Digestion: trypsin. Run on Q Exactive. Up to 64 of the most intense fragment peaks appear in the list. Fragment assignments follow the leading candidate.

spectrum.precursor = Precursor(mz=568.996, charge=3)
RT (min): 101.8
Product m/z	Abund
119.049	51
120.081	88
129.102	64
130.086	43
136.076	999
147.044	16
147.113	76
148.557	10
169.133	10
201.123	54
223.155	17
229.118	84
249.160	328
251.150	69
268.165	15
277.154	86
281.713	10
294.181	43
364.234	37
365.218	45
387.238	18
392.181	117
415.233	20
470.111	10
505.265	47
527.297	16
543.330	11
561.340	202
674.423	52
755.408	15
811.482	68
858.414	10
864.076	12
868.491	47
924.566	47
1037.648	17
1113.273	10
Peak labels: 147.113 is y1 | 294.181 is y2 | 365.218 is y3 | 561.340 is y5 | 674.423 is y6 | 811.482 is y7 | 924.566 is y8 | 1037.648 is y9 | 277.154 is b2 | 392.181 is b3 | 505.265 is b4 | 129.102 is y1-H2O | 130.086 is y1-NH3 | 249.160 is a2 | 201.123 is internal LD-CO | 223.155 is internal IH-CO | 229.118 is internal LD | 251.150 is internal IH | 268.165 is internal PVA | 364.234 is internal LIH | 415.233 is internal PVAF | 527.297 is internal YLIH | 120.081 is imm(F) | 136.076 is imm(Y)
Suggested sequence: YLDLYLIHIPVAFK, near certain
PTMs: none
Calculated monoisotopic mass: 1703.9651 Da
Precursor neutral mass: 1703.966 Da
Order taken from the database: Y1-L2, P10-V11